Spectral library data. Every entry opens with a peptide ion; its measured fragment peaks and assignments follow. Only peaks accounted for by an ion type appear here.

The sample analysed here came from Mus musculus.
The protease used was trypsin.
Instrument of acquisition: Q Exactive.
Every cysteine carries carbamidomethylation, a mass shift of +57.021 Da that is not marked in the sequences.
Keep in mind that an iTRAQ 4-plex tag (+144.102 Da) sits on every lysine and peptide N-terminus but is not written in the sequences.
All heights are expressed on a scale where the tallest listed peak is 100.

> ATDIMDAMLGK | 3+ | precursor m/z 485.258
104.05/20 = immonium M
145.11/15 = intact tag
216.15/5 = b1
229.12/5 = internal DI
247.07/7 = internal MD
291.21/36 = y1
317.19/4 = b2
348.24/100 = y2
414.21/3 = b3-H2O
432.22/76 = b3
461.32/50 = y3
517.31/4 = a4
545.30/56 = b4
592.36/12 = y4
663.40/5 = y5
676.35/12 = b5
778.43/4 = y6
791.37/64 = b6
862.41/23 = b7
Est. probability: 0.99

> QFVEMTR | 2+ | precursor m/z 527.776
101.07/8 = immonium Q
102.06/8 = immonium E
120.08/7 = immonium F
145.11/65 = intact tag
158.09/23 = y1-NH3
175.12/88 = y1
245.17/16 = a1
259.14/23 = y2-NH3
273.17/42 = b1
276.17/9 = y2
376.19/10 = internal FVE
390.18/11 = y3-NH3
407.21/32 = y3
420.23/21 = b2
519.26/31 = prec-NH3(2+)
519.30/16 = b3
536.25/23 = y4
631.32/7 = b4-NH3
635.32/28 = y5
648.35/37 = b4
782.39/100 = y6
Est. probability: 0.99

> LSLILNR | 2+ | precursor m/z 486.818
112.09/4 = immonium R-NH3
145.11/31 = intact tag
158.09/8 = y1-NH3
173.13/3 = internal SL-CO
175.12/40 = y1
199.18/4 = internal LI-CO
201.12/9 = internal SL
227.18/5 = internal LI
228.13/5 = internal LN
230.20/9 = a1
258.19/13 = b1
272.14/19 = y2-NH3
289.16/7 = y2
296.20/14 = internal SLI-H2O
314.21/18 = internal SLI
327.22/3 = b2-H2O
345.23/11 = b2
385.22/14 = y3-NH3
402.25/16 = y3
427.29/8 = internal SLIL
430.32/11 = a3
440.30/8 = b3-H2O
458.31/39 = b3
477.82/6 = prec-H2O(2+)
478.31/6 = prec-NH3(2+)
498.30/4 = y4-NH3
515.33/19 = y4
543.40/5 = a4
571.39/21 = b4
628.41/17 = y5
684.48/4 = b5
697.44/4 = y6-H2O
698.42/6 = y6-NH3
715.45/100 = y6
Est. probability: 0.90
Not ruled out: LSLIINR (prob. 0.05)

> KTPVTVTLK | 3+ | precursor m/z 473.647
145.11/24 = intact tag
173.13/18 = internal VT-CO
201.12/9 = internal VT
209.16/6 = b1(2+)
259.68/21 = b2(2+)
274.19/4 = y1-NH3
284.16/4 = internal TVT-H2O
291.21/100 = y1
299.20/8 = b3-H2O(2+)
302.17/4 = internal TVT
357.74/42 = b4(2+)
399.26/56 = b5-H2O(2+)
404.30/58 = y2
408.27/18 = b5(2+)
417.31/5 = b1
487.34/5 = y3-H2O
499.32/4 = b7-H2O(2+)
500.34/7 = b2-H2O
505.35/92 = y3
518.35/13 = b2
604.42/27 = y4
686.48/7 = a4
705.46/34 = y5
714.48/13 = b4
797.51/17 = b5-H2O
804.53/4 = y6
815.52/6 = b5
Est. probability: 0.99

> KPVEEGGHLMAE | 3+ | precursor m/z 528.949
104.05/8 = immonium M
110.07/100 = immonium H
145.11/55 = intact tag
148.06/8 = y1
219.10/10 = y2
308.17/7 = internal GHL
417.31/11 = b1
464.77/9 = b6(2+)
493.28/37 = b7(2+)
561.81/29 = b8(2+)
710.88/14 = b11-NH3(2+)
711.38/19 = b11-NH3(2+) M+1
985.56/29 = b7
Est. probability: 0.98

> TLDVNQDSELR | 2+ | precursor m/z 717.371
145.11/100 = intact tag
157.11/6 = y1-H2O
158.09/17 = y1-NH3
175.12/93 = y1
217.08/7 = internal SE
218.16/34 = a1
243.11/9 = internal NQ
246.16/39 = b1
271.18/16 = y2-NH3
288.20/62 = y2
359.24/7 = b2
474.27/91 = b3
504.28/61 = y4
573.34/14 = b4
619.30/12 = y5
687.38/8 = b5
747.37/9 = y6
844.38/8 = y7-NH3
861.41/26 = y7
930.47/8 = b7
960.47/56 = y8
1058.48/7 = y9-NH3
1075.50/29 = y9
1188.58/23 = y10
Est. probability: 0.99